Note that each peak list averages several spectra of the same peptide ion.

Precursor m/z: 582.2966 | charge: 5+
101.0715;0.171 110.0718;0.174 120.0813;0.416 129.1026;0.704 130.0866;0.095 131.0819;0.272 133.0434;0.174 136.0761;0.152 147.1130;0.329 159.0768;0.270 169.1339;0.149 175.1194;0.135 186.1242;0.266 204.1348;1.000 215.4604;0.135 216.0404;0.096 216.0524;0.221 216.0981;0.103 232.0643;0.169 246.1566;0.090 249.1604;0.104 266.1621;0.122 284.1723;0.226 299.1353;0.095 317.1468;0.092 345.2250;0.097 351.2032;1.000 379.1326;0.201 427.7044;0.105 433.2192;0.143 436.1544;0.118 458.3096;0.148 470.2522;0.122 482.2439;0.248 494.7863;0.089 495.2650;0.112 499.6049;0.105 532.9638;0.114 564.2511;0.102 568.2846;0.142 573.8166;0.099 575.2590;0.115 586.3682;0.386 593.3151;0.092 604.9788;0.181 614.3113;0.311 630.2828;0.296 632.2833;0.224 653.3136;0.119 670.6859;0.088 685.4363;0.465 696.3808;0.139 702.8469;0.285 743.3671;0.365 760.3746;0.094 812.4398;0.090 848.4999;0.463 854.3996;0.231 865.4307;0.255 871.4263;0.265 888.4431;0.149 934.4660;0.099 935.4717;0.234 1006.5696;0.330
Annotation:
147.1130 y1 +K
284.1723 y2 +H
470.2522 y3 +W
630.2828 y4 +C[+57.0215]
743.3671 y5 +I
871.4263 y6 +Q
575.2590 b5
632.2833 b6 +G
760.3746 b7 +K
812.4398 b15++
614.3113 b17+++ +C[+57.0215]G
129.1026 y1-H2O
130.0866 y1-NH3
266.1621 y2-H2O
427.7044 y6-NH3++
568.2846 b6-CH4SO
696.3808 b7-CH4SO
101.0715 Imm-Q
110.0718 Imm-H
133.0434 Imm-C(cam)
Top candidate: RM[+15.9949]EAAGKPTNKPNLVC[+57.0215]GPVQIC[+57.0215]WHK
Est. probability: 99%
Modified residues: oxidation on M2, carbamidomethylation on C16 and carbamidomethylation on C22
Molecular formula: C125H203N39O35S3
Calculated monoisotopic mass: 2906.4466 Da
Intensity explained: 30%
Backbone bonds with an ion: 11 of 24
Residues the ladder does not order: R1-A5, P8-V15, C16-G17, P18-V19

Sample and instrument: Derived from Escherichia coli. The method of fragmentation was HCD.